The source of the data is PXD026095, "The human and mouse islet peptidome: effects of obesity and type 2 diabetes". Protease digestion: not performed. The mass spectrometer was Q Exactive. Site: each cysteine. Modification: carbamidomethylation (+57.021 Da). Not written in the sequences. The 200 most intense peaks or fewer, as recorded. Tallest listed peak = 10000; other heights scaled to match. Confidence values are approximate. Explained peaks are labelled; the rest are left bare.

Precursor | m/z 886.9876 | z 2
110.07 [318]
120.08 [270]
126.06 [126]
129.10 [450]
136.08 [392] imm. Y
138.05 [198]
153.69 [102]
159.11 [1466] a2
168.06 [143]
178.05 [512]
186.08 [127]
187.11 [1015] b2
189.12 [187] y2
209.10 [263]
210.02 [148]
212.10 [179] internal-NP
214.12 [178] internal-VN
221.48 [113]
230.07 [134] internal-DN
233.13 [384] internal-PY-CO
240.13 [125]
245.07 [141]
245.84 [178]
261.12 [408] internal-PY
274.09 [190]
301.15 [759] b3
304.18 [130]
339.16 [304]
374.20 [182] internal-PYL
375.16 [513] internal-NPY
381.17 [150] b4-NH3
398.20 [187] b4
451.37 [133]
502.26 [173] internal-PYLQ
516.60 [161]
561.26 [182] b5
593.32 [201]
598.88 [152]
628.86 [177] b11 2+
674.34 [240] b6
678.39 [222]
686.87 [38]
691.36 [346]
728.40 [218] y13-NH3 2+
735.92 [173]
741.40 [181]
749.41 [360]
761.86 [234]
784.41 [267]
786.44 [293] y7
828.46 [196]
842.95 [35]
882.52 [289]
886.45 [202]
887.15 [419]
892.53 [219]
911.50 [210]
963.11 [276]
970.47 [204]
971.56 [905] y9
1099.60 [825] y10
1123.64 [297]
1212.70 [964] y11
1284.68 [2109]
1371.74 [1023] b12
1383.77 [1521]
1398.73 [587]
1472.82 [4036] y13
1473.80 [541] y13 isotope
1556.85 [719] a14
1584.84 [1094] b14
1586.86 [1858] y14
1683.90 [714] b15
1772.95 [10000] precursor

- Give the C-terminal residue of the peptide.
  Alanine, i.e. A.

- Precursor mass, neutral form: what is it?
  1771.961 Da, i.e. (m/z − 1.00728) × 2.

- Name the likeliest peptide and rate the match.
  1. SVNPYLQGKRLDNVVA, probability 99%